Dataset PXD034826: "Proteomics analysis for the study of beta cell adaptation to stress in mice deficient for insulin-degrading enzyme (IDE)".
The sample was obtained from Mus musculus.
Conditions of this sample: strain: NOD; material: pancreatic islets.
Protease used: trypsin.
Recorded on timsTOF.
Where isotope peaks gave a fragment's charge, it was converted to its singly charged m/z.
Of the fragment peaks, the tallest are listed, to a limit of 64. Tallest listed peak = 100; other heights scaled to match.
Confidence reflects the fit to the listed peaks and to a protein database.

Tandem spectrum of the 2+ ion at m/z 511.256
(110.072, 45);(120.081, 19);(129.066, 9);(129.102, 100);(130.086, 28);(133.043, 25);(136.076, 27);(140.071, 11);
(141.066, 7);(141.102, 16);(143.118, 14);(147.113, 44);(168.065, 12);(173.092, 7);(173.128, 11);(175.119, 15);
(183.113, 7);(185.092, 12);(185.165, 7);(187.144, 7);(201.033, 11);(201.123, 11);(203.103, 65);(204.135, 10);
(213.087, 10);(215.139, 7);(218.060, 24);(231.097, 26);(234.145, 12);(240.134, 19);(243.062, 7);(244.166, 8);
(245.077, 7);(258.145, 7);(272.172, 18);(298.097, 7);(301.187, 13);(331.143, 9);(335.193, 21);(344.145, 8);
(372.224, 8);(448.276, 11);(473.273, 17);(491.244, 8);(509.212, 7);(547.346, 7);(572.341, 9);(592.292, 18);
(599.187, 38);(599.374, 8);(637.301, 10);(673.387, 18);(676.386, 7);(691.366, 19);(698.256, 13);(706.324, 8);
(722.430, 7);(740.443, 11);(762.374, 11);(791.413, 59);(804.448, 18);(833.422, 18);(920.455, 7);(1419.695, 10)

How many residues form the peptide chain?
Residues: 9.

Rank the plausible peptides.
TEDEVLTSK
Assignment confidence: 99%
Other candidates: none

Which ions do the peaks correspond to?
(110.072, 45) unknown;(120.081, 19) unknown;(129.066, 9) unknown;(129.102, 100) y1-H2O;(130.086, 28) y1-NH3;(133.043, 25) unknown;(136.076, 27) unknown;(140.071, 11) unknown;
(141.066, 7) unknown;(141.102, 16) unknown;(143.118, 14) unknown;(147.113, 44) y1;(168.065, 12) unknown;(173.092, 7) unknown;(173.128, 11) unknown;(175.119, 15) unknown;
(183.113, 7) unknown;(185.092, 12) unknown;(185.165, 7) unknown;(187.144, 7) unknown;(201.033, 11) unknown;(201.123, 11) unknown;(203.103, 65) a2;(204.135, 10) unknown;
(213.087, 10) b2-H2O;(215.139, 7) unknown;(218.060, 24) unknown;(231.097, 26) b2;(234.145, 12) y2;(240.134, 19) unknown;(243.062, 7) unknown;(244.166, 8) unknown;
(245.077, 7) unknown;(258.145, 7) unknown;(272.172, 18) unknown;(298.097, 7) unknown;(301.187, 13) unknown;(331.143, 9) unknown;(335.193, 21) y3;(344.145, 8) internal-DEV;
(372.224, 8) unknown;(448.276, 11) y4;(473.273, 17) unknown;(491.244, 8) unknown;(509.212, 7) unknown;(547.346, 7) y5;(572.341, 9) unknown;(592.292, 18) unknown;
(599.187, 38) unknown;(599.374, 8) unknown;(637.301, 10) unknown;(673.387, 18) unknown;(676.386, 7) y6;(691.366, 19) unknown;(698.256, 13) unknown;(706.324, 8) unknown;
(722.430, 7) unknown;(740.443, 11) unknown;(762.374, 11) unknown;(791.413, 59) y7;(804.448, 18) unknown;(833.422, 18) unknown;(920.455, 7) y8;(1419.695, 10) unknown

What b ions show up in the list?
b2.

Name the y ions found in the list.
y1, y2, y3, y4, y5, y6, y7 and y8.

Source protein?
Telomerase RNA component interacting RNase (Trir, Q9D735), residues 135 to 143.